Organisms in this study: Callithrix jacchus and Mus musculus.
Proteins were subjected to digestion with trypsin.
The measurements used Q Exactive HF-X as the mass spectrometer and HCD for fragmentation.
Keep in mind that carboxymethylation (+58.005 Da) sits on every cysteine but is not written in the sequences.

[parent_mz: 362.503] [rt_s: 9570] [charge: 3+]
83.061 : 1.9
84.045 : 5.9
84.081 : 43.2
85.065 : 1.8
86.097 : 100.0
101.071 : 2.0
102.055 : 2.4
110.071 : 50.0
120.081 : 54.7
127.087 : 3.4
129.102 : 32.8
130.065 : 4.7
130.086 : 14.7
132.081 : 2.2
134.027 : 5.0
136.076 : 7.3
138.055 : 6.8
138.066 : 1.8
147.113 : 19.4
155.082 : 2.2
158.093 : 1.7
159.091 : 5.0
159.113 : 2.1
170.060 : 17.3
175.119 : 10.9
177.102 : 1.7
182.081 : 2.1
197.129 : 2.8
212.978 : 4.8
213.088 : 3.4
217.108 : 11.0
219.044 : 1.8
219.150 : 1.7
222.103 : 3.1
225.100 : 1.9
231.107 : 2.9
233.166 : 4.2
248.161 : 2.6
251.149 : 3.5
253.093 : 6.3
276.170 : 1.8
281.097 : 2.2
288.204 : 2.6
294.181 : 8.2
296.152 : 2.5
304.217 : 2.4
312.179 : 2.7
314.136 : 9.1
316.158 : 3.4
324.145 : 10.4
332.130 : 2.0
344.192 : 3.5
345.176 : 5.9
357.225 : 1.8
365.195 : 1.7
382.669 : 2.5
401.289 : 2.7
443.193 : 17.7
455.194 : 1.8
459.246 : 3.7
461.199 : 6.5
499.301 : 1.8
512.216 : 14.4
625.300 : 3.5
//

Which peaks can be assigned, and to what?
mz,ion
147.113,y1
294.181,y2
455.194,y3
512.216,y4
625.300,y5
324.145,b2
461.199,b3
231.107,b3++
316.158,b5++
129.102,y1-H2O
130.086,y1-NH3
276.170,y2-H2O
443.193,b3-H2O
222.103,b3-H2O++
296.152,a2
219.044,int(GC)
251.149,int(HL)
84.081,imm K-NH3
86.097,imm L/I
110.071,imm H
120.081,imm F
159.091,imm W

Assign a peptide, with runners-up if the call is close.
HWHLGCFK [99%]

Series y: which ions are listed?
y1, y2, y3, y4 and y5.

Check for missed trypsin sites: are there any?
No, none.